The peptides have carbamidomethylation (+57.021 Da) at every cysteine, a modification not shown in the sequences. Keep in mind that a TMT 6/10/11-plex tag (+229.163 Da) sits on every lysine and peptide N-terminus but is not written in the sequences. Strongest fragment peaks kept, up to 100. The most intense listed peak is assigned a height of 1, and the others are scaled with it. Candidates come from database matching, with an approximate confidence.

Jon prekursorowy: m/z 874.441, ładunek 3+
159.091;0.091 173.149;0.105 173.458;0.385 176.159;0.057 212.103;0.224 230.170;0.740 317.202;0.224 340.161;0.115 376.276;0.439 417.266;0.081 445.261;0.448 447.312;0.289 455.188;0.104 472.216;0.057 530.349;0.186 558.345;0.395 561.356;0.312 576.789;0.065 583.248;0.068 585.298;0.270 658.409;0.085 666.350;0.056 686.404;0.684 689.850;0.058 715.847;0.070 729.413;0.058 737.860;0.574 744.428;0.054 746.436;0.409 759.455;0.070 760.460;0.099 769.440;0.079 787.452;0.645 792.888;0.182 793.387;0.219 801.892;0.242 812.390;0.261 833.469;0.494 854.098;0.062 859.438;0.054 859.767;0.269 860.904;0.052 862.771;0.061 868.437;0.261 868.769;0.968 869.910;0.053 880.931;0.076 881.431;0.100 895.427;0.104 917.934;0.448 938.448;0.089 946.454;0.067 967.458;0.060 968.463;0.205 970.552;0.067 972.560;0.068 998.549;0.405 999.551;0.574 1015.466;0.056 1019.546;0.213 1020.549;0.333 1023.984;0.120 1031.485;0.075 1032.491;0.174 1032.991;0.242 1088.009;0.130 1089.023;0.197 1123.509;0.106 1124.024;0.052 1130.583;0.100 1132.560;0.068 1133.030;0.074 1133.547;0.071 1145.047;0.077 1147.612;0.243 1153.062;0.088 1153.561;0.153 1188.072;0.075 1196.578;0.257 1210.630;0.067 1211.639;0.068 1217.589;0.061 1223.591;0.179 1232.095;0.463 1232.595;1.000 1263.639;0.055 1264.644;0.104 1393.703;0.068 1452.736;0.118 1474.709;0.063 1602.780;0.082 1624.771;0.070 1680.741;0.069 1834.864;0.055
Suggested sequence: SQIQTPNPNQDQWSGQNAK, carrying a sodium ion in place of a proton (+21.982 Da) at an undetermined site, 90%
Precursor neutral mass: 2620.301 Da
Assignments: 376.28 = y1, 447.31 = y2, 561.36 = y3, 746.44 = y5, 833.47 = y6, 1019.55 = y7, 1147.61 = y8, 812.39 = y12^2, 1834.86 = y14, 917.93 = y14^2, 968.46 = y15^2, 1032.49 = y16^2, 1089.02 = y17^2, 1153.06 = y18^2, 317.20 = b1, 445.26 = b2, 558.35 = b3, 686.40 = b4, 787.45 = b5, 998.55 = b7, 1474.71 = b11, 1602.78 = b12, 729.41 = y5-17, 1130.58 = y8-17, 860.90 = y13-17^2, 1023.98 = y16-17^2, 769.44 = b5-18, 417.27 = a2, 530.35 = a3, 658.41 = a4, 759.46 = a5, 970.55 = a7, 868.44 = precursor-18^3, 868.77 = precursor-17^3, 212.10 = int(PN), 340.16 = int(PNQ), 159.09 = imm W, 230.17 = cleaved tag, 1032.99 = y16^2 iso1, 1153.56 = y18^2 iso1

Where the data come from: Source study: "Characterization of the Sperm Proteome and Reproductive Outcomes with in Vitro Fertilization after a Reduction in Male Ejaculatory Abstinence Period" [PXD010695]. Derived from Homo sapiens. Experimental condition: material: sperm from semen; clinical group: normal. Cleavage enzyme: trypsin. The peptide ions were fragmented by HCD; the mass spectrometer was Orbitrap Fusion.